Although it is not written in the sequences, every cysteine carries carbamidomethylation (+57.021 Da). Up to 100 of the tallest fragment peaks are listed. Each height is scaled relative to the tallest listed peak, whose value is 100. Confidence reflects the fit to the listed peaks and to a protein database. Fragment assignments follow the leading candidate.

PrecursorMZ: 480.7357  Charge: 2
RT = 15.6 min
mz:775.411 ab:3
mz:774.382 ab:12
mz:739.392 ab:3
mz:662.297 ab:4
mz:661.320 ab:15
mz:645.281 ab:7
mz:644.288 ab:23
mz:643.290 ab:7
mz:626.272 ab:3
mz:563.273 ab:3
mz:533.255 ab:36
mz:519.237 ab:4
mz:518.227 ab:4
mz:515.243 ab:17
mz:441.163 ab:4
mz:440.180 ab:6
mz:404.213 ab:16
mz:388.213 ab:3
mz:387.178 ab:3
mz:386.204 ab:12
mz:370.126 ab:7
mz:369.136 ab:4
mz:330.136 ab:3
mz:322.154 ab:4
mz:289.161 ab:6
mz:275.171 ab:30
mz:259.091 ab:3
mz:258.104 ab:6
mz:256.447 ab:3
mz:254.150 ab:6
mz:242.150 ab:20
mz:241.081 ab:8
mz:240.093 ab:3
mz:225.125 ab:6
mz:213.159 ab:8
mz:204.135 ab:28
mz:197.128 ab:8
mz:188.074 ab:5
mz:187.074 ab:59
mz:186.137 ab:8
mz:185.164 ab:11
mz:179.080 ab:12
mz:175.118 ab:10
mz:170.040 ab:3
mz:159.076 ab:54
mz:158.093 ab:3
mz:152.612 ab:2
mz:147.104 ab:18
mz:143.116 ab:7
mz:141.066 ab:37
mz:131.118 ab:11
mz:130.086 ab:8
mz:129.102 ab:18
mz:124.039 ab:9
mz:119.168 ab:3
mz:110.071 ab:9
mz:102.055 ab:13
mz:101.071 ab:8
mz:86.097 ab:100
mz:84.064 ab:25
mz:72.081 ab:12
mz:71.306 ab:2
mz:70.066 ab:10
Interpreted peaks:
y(2) 204.135
y(3) 275.171
y(4) 404.213
y(5) 533.255
y(6) 661.320
b(2) 187.074
y(1)-H2O 129.102
y(1)-NH3 130.086
y(4)-H2O 386.204
y(5)-H2O 515.243
y(6)-NH3 644.288
y(6)-H2O^2+ 322.154
a(2) 159.076
internal EE-H2O 241.081
internal LQ 242.150
internal EE 259.091
imm(L/I) 86.097
imm(Q) 101.071
imm(E) 102.055
Leading candidate: GELQEEAGK (confidence 0.99)
Molecular formula: C39H65N11O17; Monoisotopic mass: 959.4560 Da; Mass error: +0.9 ppm; Backbone bonds with an ion: 6 of 8; From protein: Dipeptidase PepV (pepV, A0A0H2ZMN4); Protein positions: 250-258; Measured neutral mass: 959.457 Da

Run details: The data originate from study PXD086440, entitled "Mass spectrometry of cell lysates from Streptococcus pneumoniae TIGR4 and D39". The study covers Streptococcus pneumoniae TIGR4 and Streptococcus pneumoniae D39. The sample: strain: D39; genotype: wild type; material: cell lysate; extract: size-exclusion fractions 4-5, >10 kDa, SDS-PAGE band. The protein sample was treated with trypsin for digestion. These spectra were measured on Q Exactive HF.